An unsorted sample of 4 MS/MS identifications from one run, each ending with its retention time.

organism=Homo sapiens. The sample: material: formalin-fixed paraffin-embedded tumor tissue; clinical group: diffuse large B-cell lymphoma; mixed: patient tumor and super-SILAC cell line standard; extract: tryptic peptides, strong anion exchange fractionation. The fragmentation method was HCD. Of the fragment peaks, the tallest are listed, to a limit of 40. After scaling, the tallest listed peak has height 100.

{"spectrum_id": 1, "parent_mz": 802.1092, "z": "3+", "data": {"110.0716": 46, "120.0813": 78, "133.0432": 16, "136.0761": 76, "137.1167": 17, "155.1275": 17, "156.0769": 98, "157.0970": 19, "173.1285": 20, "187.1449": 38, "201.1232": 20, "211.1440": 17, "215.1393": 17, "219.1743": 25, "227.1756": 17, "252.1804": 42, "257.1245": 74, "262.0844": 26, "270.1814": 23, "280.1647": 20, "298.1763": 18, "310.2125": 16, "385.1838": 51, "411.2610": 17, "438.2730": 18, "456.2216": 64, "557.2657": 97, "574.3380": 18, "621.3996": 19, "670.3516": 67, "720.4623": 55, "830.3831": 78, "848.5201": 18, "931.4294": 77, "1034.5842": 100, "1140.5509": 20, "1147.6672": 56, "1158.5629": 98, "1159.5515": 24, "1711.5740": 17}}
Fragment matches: 156.0769: y1 +H, 257.1245: y2 +T, 385.1838: y3 +Q, 456.2216: y4 +A, 557.2657: y5 +T, 670.3516: y6 +L, 830.3831: y7 +C[Carbamidomethyl], 931.4294: y8 +T, 1158.5629: y11 +GGL, 211.1440: b2 +LP, 298.1763: b3 +S, 411.2610: b4 +L, 621.3996: b6 +PL, 720.4623: b7 +V, 848.5201: b8 +Q, 1034.5842: b10 +GE, 1147.6672: b11 +L, 1140.5509: y11-H2O, 280.1647: b3-H2O, 270.1814: a3, 157.0970: VG internal, 173.1285: SL-CO internal, 187.1449: LT-CO internal, 201.1232: SL internal, 215.1393: LT internal, 262.0844: TC[Carbamidomethyl] internal, 310.2125: PLV internal, 438.2730: PLVQ internal, 110.0716: immonium H, 133.0432: immonium C(cam)
Best match: LPSLPLVQGELVGGLTC[Carbamidomethyl]LTAQTH 99%
Recorded at 204.6 min

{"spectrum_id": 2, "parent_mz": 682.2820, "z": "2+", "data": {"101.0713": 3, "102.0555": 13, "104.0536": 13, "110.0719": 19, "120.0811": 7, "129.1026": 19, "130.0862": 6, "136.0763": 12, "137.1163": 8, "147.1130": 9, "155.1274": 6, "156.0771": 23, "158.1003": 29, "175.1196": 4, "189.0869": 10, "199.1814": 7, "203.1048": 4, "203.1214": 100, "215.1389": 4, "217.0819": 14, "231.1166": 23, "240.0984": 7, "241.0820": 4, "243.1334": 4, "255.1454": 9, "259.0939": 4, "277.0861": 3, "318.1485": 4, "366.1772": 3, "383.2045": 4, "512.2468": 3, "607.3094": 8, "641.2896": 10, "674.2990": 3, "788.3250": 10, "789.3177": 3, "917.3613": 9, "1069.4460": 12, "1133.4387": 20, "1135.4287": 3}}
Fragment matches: 156.0771: y1 +H, 255.1454: y2 +V, 383.2045: y3 +Q, 512.2468: y4 +E, 641.2896: y5 +E, 788.3250: y6 +M[Oxidation], 917.3613: y7 +E, 1133.4387: y9 +SE, 231.1166: b2 +MV, 318.1485: b3 +S, 366.1772: y3-NH3, 1069.4460: y9-CH4SO, 203.1214: a2, 189.0869: SE-CO internal, 217.0819: SE internal, 241.0820: EE-H2O internal, 259.0939: EE internal, 277.0861: EM[Oxidation] internal, 101.0713: immonium Q, 102.0555: immonium E, 104.0536: immonium M, 110.0719: immonium H
Best match: MVSEEM[Oxidation]EEQVH 99%
Recorded at 39.4 min

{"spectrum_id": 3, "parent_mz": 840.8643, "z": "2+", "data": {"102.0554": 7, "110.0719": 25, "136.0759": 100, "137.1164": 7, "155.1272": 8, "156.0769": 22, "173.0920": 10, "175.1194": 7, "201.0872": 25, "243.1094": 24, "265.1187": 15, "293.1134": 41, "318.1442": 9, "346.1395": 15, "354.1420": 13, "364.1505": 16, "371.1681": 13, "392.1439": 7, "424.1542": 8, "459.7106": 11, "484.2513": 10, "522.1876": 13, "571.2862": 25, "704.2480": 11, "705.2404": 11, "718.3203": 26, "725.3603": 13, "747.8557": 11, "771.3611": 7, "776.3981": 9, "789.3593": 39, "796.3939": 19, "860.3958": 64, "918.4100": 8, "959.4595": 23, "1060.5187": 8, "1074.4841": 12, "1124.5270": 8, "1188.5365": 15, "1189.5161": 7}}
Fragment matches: 156.0769: y1 +H, 243.1094: y2 +S, 371.1681: y3 +Q, 484.2513: y4 +L, 571.2862: y5 +S, 718.3203: y6 +M[Oxidation], 789.3593: y7 +A, 860.3958: y8 +A, 959.4595: y9 +V, 1074.4841: y10 +D, 1188.5365: y11 +N, 201.0872: b2 +EA, 364.1505: b3 +Y, 354.1420: y3-NH3, 725.3603: y7-CH4SO, 796.3939: y8-CH4SO, 346.1395: b3-H2O, 704.2480: b6-H2O, 705.2404: b6-NH3, 102.0554: a1, 173.0920: a2, 265.1187: YE-CO internal, 293.1134: YE internal, 522.1876: YEND internal, 110.0719: immonium H, 136.0759: immonium Y
Best match: EAYENDVAAM[Oxidation]SLQSH 99%
Recorded at 68.9 min

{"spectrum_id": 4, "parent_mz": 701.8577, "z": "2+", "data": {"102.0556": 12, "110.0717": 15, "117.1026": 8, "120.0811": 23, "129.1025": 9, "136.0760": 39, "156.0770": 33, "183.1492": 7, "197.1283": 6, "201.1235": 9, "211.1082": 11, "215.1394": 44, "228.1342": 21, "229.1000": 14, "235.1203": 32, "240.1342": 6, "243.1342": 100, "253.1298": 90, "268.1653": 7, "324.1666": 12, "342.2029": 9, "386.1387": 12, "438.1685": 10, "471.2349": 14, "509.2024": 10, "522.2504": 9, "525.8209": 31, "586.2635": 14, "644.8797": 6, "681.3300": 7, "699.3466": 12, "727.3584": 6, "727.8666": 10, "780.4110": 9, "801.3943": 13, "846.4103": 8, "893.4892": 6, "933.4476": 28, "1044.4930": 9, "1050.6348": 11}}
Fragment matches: 156.0770: y1 +H, 253.1298: y2 +P, 324.1666: y3 +A, 471.2349: y4 +F, 586.2635: y5 +D, 699.3466: y6 +L, 846.4103: y7 +F, 933.4476: y8 +S, 243.1342: b2 +LE, 342.2029: b3 +V, 235.1203: y2-H2O, 681.3300: y6-H2O, 522.2504: y9-H2O 2+, 215.1394: a2, 228.1342: VQ internal, 102.0556: immonium E, 110.0717: immonium H, 120.0811: immonium F
Best match: LEVQSFLDFAPH 99%
Recorded at 169.2 min